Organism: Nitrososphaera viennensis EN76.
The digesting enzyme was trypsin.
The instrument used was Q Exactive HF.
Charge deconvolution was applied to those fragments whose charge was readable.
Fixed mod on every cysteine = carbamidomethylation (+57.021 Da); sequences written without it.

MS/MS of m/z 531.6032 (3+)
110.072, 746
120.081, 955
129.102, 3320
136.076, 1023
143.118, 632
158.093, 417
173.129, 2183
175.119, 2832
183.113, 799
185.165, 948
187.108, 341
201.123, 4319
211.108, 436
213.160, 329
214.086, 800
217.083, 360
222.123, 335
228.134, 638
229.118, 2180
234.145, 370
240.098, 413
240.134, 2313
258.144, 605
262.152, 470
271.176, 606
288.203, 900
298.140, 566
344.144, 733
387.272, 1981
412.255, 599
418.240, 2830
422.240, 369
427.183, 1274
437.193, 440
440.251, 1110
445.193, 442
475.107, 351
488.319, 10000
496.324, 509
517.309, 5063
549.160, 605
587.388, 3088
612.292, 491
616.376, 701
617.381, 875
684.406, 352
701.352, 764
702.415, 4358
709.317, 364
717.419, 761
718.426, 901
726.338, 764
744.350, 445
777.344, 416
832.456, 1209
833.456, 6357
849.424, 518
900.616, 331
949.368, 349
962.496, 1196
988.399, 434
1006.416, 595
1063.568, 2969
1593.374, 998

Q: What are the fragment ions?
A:
175.119 y1
288.203 y2
387.272 y3
488.319 y4
587.388 y5
702.415 y6
258.144 b2
744.350 b7
1006.416 b9
158.093 y1-NH3
271.176 y2-NH3
684.406 y6-H2O
240.134 b2-H2O
440.251 b4-H2O
726.338 b7-H2O
437.193 b8-H2O++
988.399 b9-H2O

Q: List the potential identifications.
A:
1. EKTVGDNM(ox)DVTVLR, 99%

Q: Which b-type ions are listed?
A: b2, b7 and b9.

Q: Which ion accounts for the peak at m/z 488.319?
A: m/z 488.319: y4, the last 4 residues (TVLR), charge 1+.

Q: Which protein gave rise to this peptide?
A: Putative 2-alkenal reductase (NVIE_011300, A0A060HP70), residues 372 to 385.